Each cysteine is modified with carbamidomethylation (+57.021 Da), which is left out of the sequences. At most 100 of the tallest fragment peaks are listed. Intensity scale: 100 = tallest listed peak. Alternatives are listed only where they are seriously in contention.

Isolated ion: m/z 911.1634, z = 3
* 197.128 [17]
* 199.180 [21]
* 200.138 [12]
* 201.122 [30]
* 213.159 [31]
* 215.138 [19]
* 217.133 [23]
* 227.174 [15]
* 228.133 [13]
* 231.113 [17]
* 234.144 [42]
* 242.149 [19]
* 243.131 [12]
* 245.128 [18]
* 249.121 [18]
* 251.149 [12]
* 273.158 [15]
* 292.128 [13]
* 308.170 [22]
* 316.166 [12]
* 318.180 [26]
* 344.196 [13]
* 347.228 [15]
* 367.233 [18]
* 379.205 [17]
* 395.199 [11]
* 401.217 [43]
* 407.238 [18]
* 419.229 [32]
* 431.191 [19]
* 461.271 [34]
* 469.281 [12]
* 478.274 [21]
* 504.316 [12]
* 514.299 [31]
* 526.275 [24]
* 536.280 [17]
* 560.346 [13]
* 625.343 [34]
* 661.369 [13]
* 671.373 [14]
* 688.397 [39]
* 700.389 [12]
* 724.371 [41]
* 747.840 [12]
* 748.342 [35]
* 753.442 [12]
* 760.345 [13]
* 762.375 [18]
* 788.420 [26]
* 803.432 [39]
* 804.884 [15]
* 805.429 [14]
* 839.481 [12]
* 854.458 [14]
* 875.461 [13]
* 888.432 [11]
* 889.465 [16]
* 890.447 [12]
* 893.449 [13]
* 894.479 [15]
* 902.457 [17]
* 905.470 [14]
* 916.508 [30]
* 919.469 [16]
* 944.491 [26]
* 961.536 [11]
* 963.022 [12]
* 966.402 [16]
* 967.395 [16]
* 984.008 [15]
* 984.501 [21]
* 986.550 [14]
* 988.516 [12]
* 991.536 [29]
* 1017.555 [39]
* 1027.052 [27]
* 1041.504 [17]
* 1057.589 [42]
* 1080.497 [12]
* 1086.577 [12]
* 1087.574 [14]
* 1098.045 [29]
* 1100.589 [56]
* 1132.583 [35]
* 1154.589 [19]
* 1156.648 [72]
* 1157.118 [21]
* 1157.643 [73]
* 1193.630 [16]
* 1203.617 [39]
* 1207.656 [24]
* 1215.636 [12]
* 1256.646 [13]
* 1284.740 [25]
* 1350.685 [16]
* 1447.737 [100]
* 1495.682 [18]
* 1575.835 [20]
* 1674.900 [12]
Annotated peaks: y2 +SK 234.144; y3 +I 347.228; y4 +N 461.271; y6 +QV 688.397; y7 +N[Deamidated] 803.432; y8 +L 916.508; y9 +T 1017.555; y10 +D 1132.583; y11 +A 1203.617; y12 +F 1350.685; y13 +P 1447.737; y13²⁺ 724.371; y14 +K 1575.835; y14²⁺ 788.420; y15 +V 1674.900; y17²⁺ +HL 963.022; y18²⁺ +G 991.536; y19²⁺ +A 1027.052; y20²⁺ +F 1100.589; y22²⁺ +TL 1207.656; y23³⁺ +F 854.458; b3 +GLF 318.180; b4 +T 419.229; b9 944.491; b10 +L 1057.589; b11 +V 1156.648; b12 +K 1284.740; b20²⁺ 1086.577; y6-NH3 671.373; b4-H2O 401.217; b5-H2O 514.299; b6-H2O 661.369; internal TL-H2O 197.128; internal QV-CO 200.138; internal IS 201.122; internal LV 213.159; internal TL 215.138; internal PF-CO 217.133; internal QV 228.133; internal FT-H2O 231.113; internal PF 245.128; internal FT 249.121; internal HL 251.149; internal GHL 308.170; internal PFA 316.166; internal AGHL 379.205; internal GHLV 407.238; internal PFAD 431.191; b11 iso1 1157.643
Putative IDs:
#1 GLFTLFAGHLVKPFADTLN[Deamidated]QVNISK	0.98
Calculated monoisotopic mass: 2730.4745 Da
Species: Homo sapiens
Order not shown by the fragments: G1-L2, S24-K25

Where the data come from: Organism(s): Homo sapiens. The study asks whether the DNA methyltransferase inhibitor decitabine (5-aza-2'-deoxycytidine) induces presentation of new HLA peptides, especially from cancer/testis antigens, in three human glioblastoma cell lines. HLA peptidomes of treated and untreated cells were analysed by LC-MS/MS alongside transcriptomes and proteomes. The sample: material: glioblastoma cell line cells. Dissociation method: HCD.